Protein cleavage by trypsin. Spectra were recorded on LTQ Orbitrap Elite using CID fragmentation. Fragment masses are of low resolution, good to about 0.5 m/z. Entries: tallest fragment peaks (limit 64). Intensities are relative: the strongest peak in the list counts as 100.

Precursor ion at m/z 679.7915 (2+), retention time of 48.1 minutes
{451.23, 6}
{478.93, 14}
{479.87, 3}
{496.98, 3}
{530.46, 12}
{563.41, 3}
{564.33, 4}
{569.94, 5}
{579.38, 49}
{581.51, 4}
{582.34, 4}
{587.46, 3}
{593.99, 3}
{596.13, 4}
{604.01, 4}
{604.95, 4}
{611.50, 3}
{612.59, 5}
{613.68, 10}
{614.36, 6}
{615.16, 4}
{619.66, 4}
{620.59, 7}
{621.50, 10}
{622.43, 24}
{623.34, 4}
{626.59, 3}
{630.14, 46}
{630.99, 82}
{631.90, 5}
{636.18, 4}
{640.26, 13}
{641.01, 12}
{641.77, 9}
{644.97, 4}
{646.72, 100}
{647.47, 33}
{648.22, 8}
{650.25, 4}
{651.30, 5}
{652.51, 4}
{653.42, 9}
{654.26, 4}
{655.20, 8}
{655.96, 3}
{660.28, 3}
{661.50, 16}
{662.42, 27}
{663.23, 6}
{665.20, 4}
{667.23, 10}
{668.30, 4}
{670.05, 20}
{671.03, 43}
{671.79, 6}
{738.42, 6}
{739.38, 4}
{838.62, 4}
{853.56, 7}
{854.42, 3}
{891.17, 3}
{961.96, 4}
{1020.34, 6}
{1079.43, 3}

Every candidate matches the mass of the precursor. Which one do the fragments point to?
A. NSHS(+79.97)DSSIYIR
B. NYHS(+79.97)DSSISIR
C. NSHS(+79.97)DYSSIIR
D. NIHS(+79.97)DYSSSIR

Option A, NSHS(+79.97)DSSIYIR.

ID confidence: very high, 98%
Annotation:
p-H3PO4++ 630.99
y9++ 579.38
p-H2O++ 671.03
y9-H3PO4++ 530.46
b5 621.50
y7 853.56
y3 451.23
y6 738.42
y4 564.33
y7 13C 854.42